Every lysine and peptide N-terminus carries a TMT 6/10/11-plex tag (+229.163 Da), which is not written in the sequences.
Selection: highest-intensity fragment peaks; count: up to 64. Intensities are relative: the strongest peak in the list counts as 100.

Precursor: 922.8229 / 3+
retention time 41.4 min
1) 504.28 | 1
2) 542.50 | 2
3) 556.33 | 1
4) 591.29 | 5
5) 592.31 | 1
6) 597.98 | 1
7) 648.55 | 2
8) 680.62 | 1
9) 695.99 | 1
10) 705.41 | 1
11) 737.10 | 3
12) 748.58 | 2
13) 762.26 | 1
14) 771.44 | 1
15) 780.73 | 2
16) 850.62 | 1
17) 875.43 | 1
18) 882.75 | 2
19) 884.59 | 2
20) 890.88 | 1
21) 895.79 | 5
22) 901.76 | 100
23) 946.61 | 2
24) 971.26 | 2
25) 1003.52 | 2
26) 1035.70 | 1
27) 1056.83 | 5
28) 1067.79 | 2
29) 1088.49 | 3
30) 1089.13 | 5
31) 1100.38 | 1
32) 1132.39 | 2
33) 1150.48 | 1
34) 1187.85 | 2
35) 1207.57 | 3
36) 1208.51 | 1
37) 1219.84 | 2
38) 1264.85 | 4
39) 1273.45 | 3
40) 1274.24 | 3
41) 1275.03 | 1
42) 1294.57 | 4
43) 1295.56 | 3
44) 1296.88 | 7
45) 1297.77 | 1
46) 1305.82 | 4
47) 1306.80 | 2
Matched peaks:
1003.52  y8
1207.57  y10
1294.57  y11
1088.49  y16^2
1219.84  y18^2
591.29  b3
737.10  b8^2
946.61  b12^2
1296.88  b18^2
901.76  y15-NH3^2
592.31  b3+i
1208.51  y10+i
1295.56  y11+i
Candidate peptides:
* VFDKYM[Oxidation]TISGFQIEETIDR: confident, 99%
Precursor error: +4.2 ppm; Explained intensity: 66%; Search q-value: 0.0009; Protein match: Annexin A5 (ANXA5, P08758); Protein positions: 209-227; Measured neutral mass: 2765.447 Da

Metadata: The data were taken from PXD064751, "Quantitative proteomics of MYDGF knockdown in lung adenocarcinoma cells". In terms of species, the sample is from Homo sapiens. Protein digestion was performed with trypsin. Measured on Orbitrap Fusion Lumos (CID). Expect fragment mass errors of up to 0.5 m/z.